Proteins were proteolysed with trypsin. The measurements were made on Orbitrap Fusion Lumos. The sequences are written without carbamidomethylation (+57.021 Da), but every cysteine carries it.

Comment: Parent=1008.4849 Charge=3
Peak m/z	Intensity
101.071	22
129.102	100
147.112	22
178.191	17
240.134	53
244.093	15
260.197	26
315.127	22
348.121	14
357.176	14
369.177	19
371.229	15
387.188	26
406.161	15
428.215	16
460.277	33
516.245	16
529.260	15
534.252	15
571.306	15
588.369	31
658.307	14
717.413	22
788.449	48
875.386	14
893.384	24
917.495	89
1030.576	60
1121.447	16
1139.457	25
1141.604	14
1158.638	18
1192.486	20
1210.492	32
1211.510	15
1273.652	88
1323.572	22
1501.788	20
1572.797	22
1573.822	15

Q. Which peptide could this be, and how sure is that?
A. EKEFEETMDALQADIDQLEAEKAELK (99%)

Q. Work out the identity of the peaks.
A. 129.102 (y(1)-H2O), 917.495 (y(8)), 1273.652 (y(11)), 1030.576 (y(9)), 240.134 (b(2)-H2O), 788.449 (y(7)), 460.277 (y(4)), 1210.492 (b(10)), 588.369 (y(5)), 387.188 (b(3)), 260.197 (y(2)), 1139.457 (b(9)), 893.384 (b(7)), 147.112 (y(1)), 315.127 (internal-QAD), 101.071 (immonium Q), 1572.797 (y(14)), 717.413 (y(6)), 1323.572 (b(11)), 1501.788 (y(13)), 1192.486 (b(10)-H2O), 369.177 (b(3)-H2O), 1158.638 (y(10)), 1121.447 (b(9)-H2O), 428.215 (internal-DALQ), 516.245 (b(4)-H2O), 244.093 (internal-DQ), 534.252 (b(4)), 571.306 (y(10)-NH3++), 371.229 (y(3)-H2O), 406.161 (internal-EFE), 357.176 (internal-IDQ), 1141.604 (y(10)-NH3), 348.121 (internal-TMD), 875.386 (b(7)-H2O)

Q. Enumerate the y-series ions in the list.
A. y1, y2, y4, y5, y6, y7, y8, y9, y10, y11, y13 and y14.

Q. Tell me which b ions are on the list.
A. b3, b4, b7, b9, b10 and b11.

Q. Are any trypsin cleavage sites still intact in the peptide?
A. Total missed: 2 (after K2 and K22).